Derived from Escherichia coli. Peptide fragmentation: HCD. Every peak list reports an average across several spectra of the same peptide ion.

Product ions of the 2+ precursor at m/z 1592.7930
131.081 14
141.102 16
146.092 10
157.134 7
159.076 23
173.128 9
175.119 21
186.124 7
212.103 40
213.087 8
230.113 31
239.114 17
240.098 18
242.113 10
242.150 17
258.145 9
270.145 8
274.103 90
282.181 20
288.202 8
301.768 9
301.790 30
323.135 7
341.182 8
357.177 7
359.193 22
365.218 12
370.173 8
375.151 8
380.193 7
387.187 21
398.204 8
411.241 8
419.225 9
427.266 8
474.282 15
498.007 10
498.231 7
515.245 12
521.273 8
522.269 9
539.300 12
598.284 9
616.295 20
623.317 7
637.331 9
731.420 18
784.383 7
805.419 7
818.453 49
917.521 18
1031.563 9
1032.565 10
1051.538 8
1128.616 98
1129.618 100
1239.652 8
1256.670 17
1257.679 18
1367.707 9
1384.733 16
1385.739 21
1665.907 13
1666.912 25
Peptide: TPAPAANTSISAT(+79.97)QQPAIQQPNVSGTVWIR
Conf.: unlikely
Lower-ranked matches: TPAPAANTS(+79.97)ISATQQPAIQQPNVSGTVWIR (unlikely); TPAPAANT(+79.97)SISATQQPAIQQPNVSGTVWIR (unlikely); TPAPAANTSIS(+79.97)ATQQPAIQQPNVSGTVWIR (unlikely)
Marked peaks under the best match: 175.119 -> y1 | 242.150 -> a3 | 258.145 -> internal GTV | 270.145 -> b3 | 282.181 -> internal PAI | 288.202 -> y2 | 359.193 -> internal SISA | 398.204 -> internal PNVS | 474.282 -> y3 | 522.269 -> internal PAPAAN | 623.317 -> b7 | 731.420 -> y6 | 818.453 -> y7 | 917.521 -> y8 | 1031.563 -> y9 | 1032.565 -> y9 iso1 | 1128.616 -> y10 | 1129.618 -> y10 iso1 | 1239.652 -> y11-17 | 1256.670 -> y11 | 1257.679 -> y11 iso1 | 1367.707 -> y12-17 | 1384.733 -> y12 | 1385.739 -> y12 iso1 | 1665.907 -> y15 | 1666.912 -> y15 iso1